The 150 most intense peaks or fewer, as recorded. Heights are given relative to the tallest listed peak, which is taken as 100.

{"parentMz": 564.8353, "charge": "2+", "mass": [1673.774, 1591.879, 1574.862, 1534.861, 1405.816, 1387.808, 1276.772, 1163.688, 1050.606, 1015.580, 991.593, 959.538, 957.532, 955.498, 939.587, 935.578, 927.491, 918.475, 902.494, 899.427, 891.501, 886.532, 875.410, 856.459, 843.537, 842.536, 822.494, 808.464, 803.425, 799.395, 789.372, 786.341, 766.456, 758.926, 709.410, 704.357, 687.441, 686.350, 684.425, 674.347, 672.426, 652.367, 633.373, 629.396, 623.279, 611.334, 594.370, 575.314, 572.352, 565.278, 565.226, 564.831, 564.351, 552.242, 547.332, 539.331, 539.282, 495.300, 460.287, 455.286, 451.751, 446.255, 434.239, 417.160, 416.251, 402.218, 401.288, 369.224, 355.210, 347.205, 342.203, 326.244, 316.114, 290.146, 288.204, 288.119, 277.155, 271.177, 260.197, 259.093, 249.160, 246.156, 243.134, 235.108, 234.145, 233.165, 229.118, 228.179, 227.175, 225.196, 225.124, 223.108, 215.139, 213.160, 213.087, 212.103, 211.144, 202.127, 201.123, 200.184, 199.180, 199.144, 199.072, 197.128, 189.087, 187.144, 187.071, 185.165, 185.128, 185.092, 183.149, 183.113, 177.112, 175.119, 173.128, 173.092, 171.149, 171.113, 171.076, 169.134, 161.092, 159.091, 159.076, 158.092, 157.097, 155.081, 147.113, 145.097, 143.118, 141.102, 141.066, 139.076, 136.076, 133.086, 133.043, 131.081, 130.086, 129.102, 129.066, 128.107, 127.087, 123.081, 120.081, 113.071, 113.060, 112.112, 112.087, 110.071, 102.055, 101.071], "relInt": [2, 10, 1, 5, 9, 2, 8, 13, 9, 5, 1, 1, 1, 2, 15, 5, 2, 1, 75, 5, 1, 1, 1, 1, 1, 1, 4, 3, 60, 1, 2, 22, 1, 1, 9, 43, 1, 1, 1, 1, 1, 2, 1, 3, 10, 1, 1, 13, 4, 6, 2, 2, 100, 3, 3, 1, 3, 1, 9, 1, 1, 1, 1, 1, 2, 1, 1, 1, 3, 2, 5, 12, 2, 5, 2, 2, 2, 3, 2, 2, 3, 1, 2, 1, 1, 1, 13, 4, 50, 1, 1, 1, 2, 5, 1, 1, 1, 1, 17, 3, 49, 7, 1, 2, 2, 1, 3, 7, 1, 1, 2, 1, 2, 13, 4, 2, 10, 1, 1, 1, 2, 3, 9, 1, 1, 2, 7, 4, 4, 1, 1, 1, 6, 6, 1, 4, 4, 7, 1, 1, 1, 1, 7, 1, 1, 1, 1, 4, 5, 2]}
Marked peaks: y1 175.119, y2 246.156, y3 347.205, y4 460.287, y5 575.314, y6 704.357, y7 803.425, y7++ 402.218, y8 902.494, y8++ 451.751, y9 1015.580, b2 227.175, b3 326.244, y1-NH3 158.092, y6-H2O 686.350, a2 199.180, parent++ 564.831, TA-CO internal 145.097, TA-H2O internal 155.081, VV-CO internal 171.149, TA internal 173.092, LV-CO internal 185.165, LT-CO internal 187.144, LT-H2O internal 197.128, VV internal 199.144, VE-CO internal 201.123, LV internal 213.160, LT internal 215.139, VE internal 229.118, immonium E 102.055, immonium R-NH3 112.087, a2 M+1 200.184, VE-CO internal M+1 202.127, b2 M+1 228.179
Peptide: LLVVEDLTAR
Certainty: 0.99
Next best: none
Modifications: none; Chemical formula: C50H89N13O16; Intensity explained: 49%; Bonds covered: 9 of 9; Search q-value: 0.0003; Measured neutral mass: 1127.656 Da; Order not shown by the fragments: none

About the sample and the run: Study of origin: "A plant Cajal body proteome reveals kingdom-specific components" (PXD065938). Taxon: Nicotiana benthamiana. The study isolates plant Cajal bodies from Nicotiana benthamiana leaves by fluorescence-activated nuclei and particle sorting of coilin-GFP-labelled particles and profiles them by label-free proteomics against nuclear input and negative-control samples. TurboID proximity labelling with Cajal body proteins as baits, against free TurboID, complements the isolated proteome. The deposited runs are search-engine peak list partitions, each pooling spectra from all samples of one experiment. Recorded for this sample: material: leaf nuclear fractions and isolated Cajal bodies; extract: fluorescence-activated sorted nuclei and particles, crosslink reversed; method: label-free, Orbitrap Exploris 480, top20 HCD; pooled peak list. Protein cleavage by trypsin. Where isotope peaks gave a fragment's charge, it was converted to its singly charged m/z.